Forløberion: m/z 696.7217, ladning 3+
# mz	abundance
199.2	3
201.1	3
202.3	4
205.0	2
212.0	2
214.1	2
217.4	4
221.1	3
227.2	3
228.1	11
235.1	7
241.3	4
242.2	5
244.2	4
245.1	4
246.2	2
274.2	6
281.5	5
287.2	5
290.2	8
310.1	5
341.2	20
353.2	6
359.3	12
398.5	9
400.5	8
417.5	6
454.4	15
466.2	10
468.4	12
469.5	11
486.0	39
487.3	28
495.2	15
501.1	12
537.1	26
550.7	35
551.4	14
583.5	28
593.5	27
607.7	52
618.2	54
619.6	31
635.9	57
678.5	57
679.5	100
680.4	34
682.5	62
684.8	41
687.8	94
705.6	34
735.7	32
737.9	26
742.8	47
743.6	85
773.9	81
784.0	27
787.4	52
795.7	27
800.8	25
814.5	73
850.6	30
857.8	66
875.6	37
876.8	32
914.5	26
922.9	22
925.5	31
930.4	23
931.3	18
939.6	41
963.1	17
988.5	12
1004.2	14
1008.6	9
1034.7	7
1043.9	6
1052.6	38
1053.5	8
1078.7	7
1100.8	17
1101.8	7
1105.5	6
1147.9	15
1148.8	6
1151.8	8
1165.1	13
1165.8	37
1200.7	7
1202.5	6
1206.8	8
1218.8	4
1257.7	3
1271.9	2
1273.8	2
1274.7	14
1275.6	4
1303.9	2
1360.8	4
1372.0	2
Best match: IFKETID[Carbamidomethyl]PVIGLSPFQAR, 50%; alternatively IFKE[Carbamidomethyl]TIDPVIGLSPFQAR, 10%; alternatively IFK[Carbamidomethyl]ETIDPVIGLSPFQAR, 5%; alternatively [Carbamidomethyl]-IFKETIDPVIGLSPFQAR, 5%
The doubt is over which residue is modified.
Fragment ions for the leading candidate:
  618.2 y5
  705.6 y6
  875.6 y8
  495.2 y9^2
  735.7 y13^2
  850.6 y15^2
  914.5 y16^2
  619.6 b5
  1100.8 b9
  550.7 b9^2
  607.7 b10^2
  635.9 b11^2
  228.1 y2-18
  988.5 y17^2 or y9
  1101.8 b9 isotope

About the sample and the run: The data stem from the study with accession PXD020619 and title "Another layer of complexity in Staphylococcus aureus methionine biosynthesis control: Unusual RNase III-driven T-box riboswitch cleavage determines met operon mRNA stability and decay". Source organism: Staphylococcus aureus subsp. aureus str. Newman. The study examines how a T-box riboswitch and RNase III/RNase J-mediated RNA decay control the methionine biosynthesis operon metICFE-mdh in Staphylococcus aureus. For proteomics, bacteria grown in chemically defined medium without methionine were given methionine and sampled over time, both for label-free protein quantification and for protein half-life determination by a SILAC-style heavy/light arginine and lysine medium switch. Glass-bead lysis, TCEP reduction, iodoacetamide alkylation, tryptic in-solution digest, C18 ZipTip desalting; nanoLC (20 cm C18, 180 min acetonitrile gradient) on Orbitrap Elite/Velos Pro, full scan at 60,000 resolution, top-20 CID MS/MS in ion trap. Experimental condition: strain: Newman; material: cells; medium: chemically defined medium without methionine; treatment: methionine addition after methionine deprivation; dose: 10 mM methionine. The proteins underwent trypsin digestion. Fragment m/z values are accurate only to about 0.5.